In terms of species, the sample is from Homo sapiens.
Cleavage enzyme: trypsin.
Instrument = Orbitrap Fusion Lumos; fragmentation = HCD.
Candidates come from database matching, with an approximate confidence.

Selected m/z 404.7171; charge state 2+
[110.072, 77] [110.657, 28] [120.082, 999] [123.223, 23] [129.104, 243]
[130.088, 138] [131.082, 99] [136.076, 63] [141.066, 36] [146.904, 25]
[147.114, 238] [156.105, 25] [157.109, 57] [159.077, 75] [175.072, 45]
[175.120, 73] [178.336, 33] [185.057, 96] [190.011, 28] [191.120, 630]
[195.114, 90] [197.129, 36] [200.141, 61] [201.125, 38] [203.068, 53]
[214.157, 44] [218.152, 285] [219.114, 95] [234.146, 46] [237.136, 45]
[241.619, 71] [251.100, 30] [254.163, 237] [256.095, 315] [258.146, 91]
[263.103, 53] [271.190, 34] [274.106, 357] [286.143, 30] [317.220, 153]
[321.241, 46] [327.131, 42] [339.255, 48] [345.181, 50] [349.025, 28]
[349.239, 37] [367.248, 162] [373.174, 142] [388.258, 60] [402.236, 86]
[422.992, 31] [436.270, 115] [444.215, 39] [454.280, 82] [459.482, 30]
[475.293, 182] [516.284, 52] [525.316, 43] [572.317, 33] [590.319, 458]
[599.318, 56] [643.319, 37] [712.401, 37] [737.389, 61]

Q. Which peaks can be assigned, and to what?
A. y1+ +K 147.114, y2+ +A 218.152, y3+ +V 317.220, y4+ +A 388.258, y5+ +S 475.293, y6+ +D 590.319, y7+ +F 737.389, b2+ +AF 219.114, y1-H2O+ 129.104, y1-NH3+ 130.088, y2-H2O+ 200.141, y2-NH3+ 201.125, a2+ 191.120, internal SA-CO 131.082, internal SA-H2O 141.066, internal SA 159.077, internal DS-CO 175.072, internal DS-H2O 185.057, internal DS 203.068, internal DSA-H2O 256.095, internal SAV 258.146, internal FD 263.103, internal DSA 274.106, internal DSAV 373.174, imm(F) 120.082

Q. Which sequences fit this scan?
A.
1. AFDSAVAK - 0.99

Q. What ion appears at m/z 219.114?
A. What appears at m/z 219.114 is b2+, namely the first 2 residues (AF), charge 1+.